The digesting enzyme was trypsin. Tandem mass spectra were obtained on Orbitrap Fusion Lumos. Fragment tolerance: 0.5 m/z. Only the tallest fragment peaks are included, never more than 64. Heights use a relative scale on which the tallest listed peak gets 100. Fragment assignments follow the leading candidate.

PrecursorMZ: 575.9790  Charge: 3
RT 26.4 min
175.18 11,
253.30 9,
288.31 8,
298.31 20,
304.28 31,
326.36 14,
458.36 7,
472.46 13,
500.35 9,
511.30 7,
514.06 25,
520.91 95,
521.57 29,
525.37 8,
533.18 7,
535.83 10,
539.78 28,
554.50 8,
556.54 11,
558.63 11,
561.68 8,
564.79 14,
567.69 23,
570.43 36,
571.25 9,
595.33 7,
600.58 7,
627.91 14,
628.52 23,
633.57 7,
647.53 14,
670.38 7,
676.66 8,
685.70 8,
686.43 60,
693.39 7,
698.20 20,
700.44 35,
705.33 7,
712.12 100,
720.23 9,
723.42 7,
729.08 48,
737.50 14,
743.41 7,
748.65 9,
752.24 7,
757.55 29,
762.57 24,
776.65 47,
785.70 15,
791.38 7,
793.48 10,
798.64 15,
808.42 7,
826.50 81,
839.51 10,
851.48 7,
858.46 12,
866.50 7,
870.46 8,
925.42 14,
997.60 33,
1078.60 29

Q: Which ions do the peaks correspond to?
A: 175.18 -> y(1); 304.28 -> y(2); 700.44 -> y(6); 520.91 -> y(9)(2+); 627.91 -> y(11)(2+); 685.70 -> y(12)(2+); 729.08 -> y(13)(2+); 472.46 -> b(4); 686.43 -> b(6); 757.55 -> b(7); 870.46 -> b(8); 514.06 -> b(9)(2+); 647.53 -> b(12)(2+); 712.12 -> b(13)(2+); 776.65 -> b(14)(2+); 676.66 -> y(12)-H2O(2+); 253.30 -> b(2)-NH3; 570.43 -> precursor-H2O(3+)

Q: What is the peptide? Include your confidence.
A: LRSDVDAIRPGLEER - 0.99

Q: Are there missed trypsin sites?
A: Missed cleavage count: 1; located after R2.

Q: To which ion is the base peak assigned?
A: m/z 712.12: b(13)(2+), the first 13 residues (LRSDVDAIRPGLE), charge 2+.